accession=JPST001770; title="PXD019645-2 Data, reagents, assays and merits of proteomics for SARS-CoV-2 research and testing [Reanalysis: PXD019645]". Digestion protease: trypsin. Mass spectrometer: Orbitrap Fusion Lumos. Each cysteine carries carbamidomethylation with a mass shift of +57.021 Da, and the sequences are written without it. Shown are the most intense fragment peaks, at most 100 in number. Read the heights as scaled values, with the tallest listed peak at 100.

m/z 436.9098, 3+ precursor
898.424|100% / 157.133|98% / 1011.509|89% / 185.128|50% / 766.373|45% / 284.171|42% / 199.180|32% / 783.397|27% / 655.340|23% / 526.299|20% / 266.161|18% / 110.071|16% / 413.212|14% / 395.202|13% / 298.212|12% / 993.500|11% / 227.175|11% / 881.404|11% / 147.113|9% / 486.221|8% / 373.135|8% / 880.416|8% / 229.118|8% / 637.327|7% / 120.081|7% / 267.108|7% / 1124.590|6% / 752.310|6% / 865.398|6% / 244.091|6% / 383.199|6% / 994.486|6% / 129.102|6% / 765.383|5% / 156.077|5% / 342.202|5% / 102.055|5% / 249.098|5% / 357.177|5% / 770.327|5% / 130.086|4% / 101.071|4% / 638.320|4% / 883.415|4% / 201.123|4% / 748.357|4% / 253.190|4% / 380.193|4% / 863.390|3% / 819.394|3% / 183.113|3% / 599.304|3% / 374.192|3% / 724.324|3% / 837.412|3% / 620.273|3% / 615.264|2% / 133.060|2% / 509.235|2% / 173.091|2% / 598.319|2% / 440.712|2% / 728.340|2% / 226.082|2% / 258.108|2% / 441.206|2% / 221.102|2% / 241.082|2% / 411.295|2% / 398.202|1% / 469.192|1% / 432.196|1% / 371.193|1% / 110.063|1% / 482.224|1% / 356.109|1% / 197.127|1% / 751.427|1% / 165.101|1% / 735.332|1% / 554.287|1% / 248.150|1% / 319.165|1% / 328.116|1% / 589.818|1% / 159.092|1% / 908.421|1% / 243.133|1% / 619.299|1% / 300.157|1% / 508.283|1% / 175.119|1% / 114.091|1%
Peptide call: LAILDQELEHK (0.99)
Mods: none | Molecular formula: C58H97N15O19 | Cleavages seen: 10 of 10 | Precursor neutral mass: 1307.708 Da | Order not shown by the fragments: none
Annotation: imm(Q) (101.071), imm(E) (102.055), imm(H) (110.071), y1-H2O (129.102), y1-NH3 (130.086), y1 (147.113), a2 (157.133), b2 (185.128), int(IL-CO) (199.180), int(LD-CO) (201.123), int(IL) (227.175), int(LD) (229.118), int(EL) (243.133), int(DQ) (244.091), int(EH-H2O) (249.098), int(QE) (258.108), y2-H2O (266.161), int(EH) (267.108), y2 (284.171), b3 (298.212), y5-H2O 2+ (319.165), int(ILD) (342.202), int(LDQ) (357.177), int(QEL) (371.193), int(DQE) (373.135), int(LEH) (380.193), y6-H2O 2+ (383.199), y3-H2O (395.202), b4 (411.295), y3 (413.212), y7-H2O 2+ (440.712), y7-NH3 2+ (441.206), int(LDQE) (486.221), y4-H2O (508.283), int(ELEH) (509.235), y4 (526.299), y9-NH3 2+ (554.287), y10 2+ (598.319), y5-H2O (637.327), y5-NH3 (638.320), y5 (655.340), y6-H2O (765.383), y6-NH3 (766.373), y6 (783.397), y7-H2O (880.416), y7-NH3 (881.404), y7 (898.424), y8-H2O (993.500), y8-NH3 (994.486), y8 (1011.509), y9 (1124.590)